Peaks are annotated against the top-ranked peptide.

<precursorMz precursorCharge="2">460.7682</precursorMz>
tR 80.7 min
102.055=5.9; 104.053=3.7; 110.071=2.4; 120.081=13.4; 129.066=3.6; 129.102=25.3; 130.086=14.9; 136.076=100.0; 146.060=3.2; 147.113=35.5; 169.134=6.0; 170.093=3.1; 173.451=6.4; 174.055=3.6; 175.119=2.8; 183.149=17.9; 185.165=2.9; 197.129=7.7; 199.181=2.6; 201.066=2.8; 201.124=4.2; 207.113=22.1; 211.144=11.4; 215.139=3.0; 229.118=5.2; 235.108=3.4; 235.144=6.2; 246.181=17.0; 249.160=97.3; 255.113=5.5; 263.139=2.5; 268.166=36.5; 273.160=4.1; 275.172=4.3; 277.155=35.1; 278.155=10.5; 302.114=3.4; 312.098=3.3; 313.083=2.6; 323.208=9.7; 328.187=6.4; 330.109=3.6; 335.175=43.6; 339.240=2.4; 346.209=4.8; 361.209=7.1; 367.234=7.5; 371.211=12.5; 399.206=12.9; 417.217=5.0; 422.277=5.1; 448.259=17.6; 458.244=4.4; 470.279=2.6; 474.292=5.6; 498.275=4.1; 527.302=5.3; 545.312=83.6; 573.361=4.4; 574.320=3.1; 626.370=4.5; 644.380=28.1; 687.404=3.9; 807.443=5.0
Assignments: y1 147.113, y2 278.155, y3 335.175, y4 448.259, y5 545.312, y5²⁺ 273.160, y6 644.380, y7 807.443, b2 277.155, y1-H2O 129.102, y1-NH3 130.086, a2 249.160, internal VP-CO 169.134, internal PL-CO 183.149, internal VP 197.129, internal PL 211.144, internal YV-CO 235.144, internal YV 263.139, internal PLG 268.166, internal VPLG 367.234, internal PLGM 399.206, Imm-M 104.053, Imm-Y 136.076
Interpretation: LYVPLGMK
P(correct): 99%
Lower-ranked matches: n/a
Calculated mass: 919.5201 Da
Error: +1.9 ppm
Matched intensity: 73%
Bond coverage: 7 of 7
Source protein: DNA repair protein RadA (radA, D5RC68)
Protein positions: 338-345
Taxon: Fusobacterium nucleatum
Measured neutral mass: 919.522 Da
Order taken from the database: none

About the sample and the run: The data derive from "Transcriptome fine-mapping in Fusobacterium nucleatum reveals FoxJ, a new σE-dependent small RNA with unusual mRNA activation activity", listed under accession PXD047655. organism=Fusobacterium nucleatum subsp. nucleatum ATCC 23726. Protein cleavage by trypsin. Acquired on Orbitrap Fusion with HCD.